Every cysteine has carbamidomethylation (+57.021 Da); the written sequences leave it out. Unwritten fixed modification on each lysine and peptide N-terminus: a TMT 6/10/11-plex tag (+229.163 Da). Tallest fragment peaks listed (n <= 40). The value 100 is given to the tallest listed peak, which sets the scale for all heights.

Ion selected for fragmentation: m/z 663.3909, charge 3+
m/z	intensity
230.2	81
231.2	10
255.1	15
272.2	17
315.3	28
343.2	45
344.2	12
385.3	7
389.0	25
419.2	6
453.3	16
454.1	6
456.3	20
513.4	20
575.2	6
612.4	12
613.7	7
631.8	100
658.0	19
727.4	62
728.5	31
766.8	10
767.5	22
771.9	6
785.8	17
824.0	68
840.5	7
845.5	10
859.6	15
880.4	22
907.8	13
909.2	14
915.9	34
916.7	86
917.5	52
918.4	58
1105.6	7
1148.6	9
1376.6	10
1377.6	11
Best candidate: IIGVDINEEKFPR, 99%
Modified residues: only the fixed ones
Elemental formula: C85[13C]8H152N20[15N]2O25
Calculated monoisotopic mass: 1987.1508 Da
Cleavages seen: 11 of 12
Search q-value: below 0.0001
Residues whose order the peaks leave open: N7-E8
Interpreted peaks:
255.1	y2-NH3+
272.2	y2+
315.3	a1+
343.2	b1+
389.0	y4++
419.2	y3+
453.3	y5++
456.3	b2+
513.4	b3+
575.2	y7++
612.4	b4+
631.8	y8++
727.4	b5+
728.5	b5+ isotope
766.8	y11++
785.8	b10++
840.5	b6+
907.8	b12++
1148.6	y7+
1376.6	y9+

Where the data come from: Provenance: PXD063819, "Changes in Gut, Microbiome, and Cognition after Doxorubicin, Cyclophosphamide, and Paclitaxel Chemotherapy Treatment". The biological source of the sample is Mus musculus. The proteins had been digested by trypsin. The instrument was Orbitrap Eclipse. Fragment masses are of low resolution, good to about 0.5 m/z.